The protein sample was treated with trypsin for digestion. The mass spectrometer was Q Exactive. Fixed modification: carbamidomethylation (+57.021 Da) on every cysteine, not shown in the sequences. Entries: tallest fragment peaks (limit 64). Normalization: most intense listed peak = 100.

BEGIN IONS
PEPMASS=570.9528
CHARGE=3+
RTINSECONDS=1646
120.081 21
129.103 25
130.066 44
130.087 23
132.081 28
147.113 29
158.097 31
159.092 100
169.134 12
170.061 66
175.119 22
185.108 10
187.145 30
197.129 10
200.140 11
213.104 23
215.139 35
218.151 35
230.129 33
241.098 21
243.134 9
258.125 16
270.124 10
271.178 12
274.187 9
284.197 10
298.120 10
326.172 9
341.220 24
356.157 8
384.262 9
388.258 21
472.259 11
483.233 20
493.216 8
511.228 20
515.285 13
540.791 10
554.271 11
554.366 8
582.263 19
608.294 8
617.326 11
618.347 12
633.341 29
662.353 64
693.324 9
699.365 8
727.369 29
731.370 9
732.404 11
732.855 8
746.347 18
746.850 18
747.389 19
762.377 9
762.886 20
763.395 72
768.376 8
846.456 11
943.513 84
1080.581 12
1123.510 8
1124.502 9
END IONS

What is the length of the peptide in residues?
Number of residues: 17.

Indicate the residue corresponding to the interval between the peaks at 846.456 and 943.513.
Peak-to-peak difference 97.057; matches proline (P), residue mass 97.053.

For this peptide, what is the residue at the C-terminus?
It is lysine (K).

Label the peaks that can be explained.
147.113,y1 +K
218.151,y2 +A
388.258,y4 +GL
618.347,y6 +TE
747.389,y7 +E
846.456,y8 +V
943.513,y9 +P
472.259,y9 2+
1080.581,y10 +H
540.791,y10 2+
727.369,y15 2+
762.886,y16 2+ +A
258.125,b2 +WA
129.103,y1-H2O
130.087,y1-NH3
200.140,y2-H2O
230.129,a2
326.172,internal PVE
159.092,W immonium

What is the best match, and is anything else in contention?
WAGSGTAHPVETEGLAK
Estimated probability: 0.99

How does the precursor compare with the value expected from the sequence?
Since the calculated m/z is 570.9530, the error works out to -0.4 ppm.

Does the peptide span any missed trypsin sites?
No site was missed.

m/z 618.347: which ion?
Peak at m/z 618.347, assigned y6: the last 6 residues (TEGLAK), charge 1+.